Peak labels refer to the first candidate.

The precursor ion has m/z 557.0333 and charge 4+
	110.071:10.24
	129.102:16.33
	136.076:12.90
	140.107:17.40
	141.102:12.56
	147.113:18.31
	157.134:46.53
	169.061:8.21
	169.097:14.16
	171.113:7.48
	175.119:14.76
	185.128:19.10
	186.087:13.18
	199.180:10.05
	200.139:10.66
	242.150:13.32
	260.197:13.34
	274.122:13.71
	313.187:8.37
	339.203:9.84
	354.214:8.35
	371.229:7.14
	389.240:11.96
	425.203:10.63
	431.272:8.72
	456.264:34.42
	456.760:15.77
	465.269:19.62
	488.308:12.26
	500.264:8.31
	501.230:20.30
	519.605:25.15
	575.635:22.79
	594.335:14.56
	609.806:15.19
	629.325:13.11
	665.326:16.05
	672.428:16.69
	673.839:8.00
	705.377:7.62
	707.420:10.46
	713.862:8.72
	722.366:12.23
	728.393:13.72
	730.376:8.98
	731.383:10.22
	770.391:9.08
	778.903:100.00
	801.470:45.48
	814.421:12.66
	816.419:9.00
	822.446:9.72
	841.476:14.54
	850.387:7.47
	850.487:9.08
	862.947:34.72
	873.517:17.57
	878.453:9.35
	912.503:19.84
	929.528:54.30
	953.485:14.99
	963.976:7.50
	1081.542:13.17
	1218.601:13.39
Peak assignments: {"y1 +R": 175.119, "y3 +QK": 431.272, "y4 +Y": 594.335, "y5 +I": 707.420, "y5^2+": 354.214, "y6 +D": 822.446, "y7 +M": 953.485, "y8 +Q": 1081.542, "y9 +H": 1218.601, "y9^2+": 609.806, "y10^2+ +Q": 673.839, "y11^2+ +L": 730.376, "y12^2+ +P": 778.903, "y12^3+": 519.605, "y13^2+ +A": 814.421, "y14^2+ +P": 862.947, "y14^3+": 575.635, "y16^2+ +SD": 963.976, "b2 +LG": 171.113, "b5 +QSD": 501.230, "y10-NH3^2+": 665.326, "y12-NH3^2+": 770.391, "internal PLQ": 339.203, "Imm-H": 110.071, "Imm-Y": 136.076}
Candidate peptides:
1. LGQSDPAPLQHQMDIYQKR, probability 99%
Molecular formula: C96H153N29O30S
Theoretical neutral mass: 2224.1059 Da
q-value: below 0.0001
Protein match: Transketolase (TKT, P29401)
Taxon: Homo sapiens
Neutral mass: 2224.104 Da

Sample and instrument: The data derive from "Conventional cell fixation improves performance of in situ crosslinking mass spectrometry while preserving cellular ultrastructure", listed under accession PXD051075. Species listed for the study: Escherichia coli and Homo sapiens. The sample: strain: A549; material: cells; treatment: 4% formaldehyde fixation; dose: 1 mM labeling reagent; time: 30 min labeling; medium: Ham's F-12K with 10% FBS. Protease: trypsin. MS instrument: Orbitrap Eclipse | fragmentation: HCD.